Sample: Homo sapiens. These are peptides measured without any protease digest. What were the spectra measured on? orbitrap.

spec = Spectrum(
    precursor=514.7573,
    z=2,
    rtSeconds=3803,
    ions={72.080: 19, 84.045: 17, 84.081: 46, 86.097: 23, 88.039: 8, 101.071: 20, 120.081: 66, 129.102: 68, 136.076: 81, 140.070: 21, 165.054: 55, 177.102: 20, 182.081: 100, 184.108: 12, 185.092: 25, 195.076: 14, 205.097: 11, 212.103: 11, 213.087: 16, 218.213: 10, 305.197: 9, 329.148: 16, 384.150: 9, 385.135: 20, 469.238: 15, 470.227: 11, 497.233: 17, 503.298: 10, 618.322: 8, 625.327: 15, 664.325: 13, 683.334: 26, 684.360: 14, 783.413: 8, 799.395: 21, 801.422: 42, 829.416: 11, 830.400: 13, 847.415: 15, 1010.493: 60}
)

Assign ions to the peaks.
182.081 y1
329.148 y2
684.360 y6
799.395 y7
847.415 b8
212.103 b2-H2O
213.087 b2-NH3
384.150 b4-H2O
385.135 b4-NH3
497.233 b5-H2O
625.327 b6-H2O
683.334 b7-NH3
829.416 b8-H2O
830.400 b8-NH3
101.071 a1
177.102 int GF-CO
205.097 int GF
84.045 Imm-Q-NH3
84.081 Imm-K-NH3
86.097 Imm-L/I
88.039 Imm-D
120.081 Imm-F
136.076 Imm-Y

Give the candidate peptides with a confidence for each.
QTDGLKGFY
Confidence: high
Alternatives: -

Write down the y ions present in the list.
y1, y2, y6 and y7.

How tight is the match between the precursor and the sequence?
The m/z should be 514.7560 in theory, so the error is +2.5 ppm.

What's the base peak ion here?
The signal at m/z 182.081 is annotated y1: the last residue (Y), charge 1+.

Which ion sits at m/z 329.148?
The peak at m/z 329.148 belongs to y2, i.e. the last 2 residues (FY), charge 1+.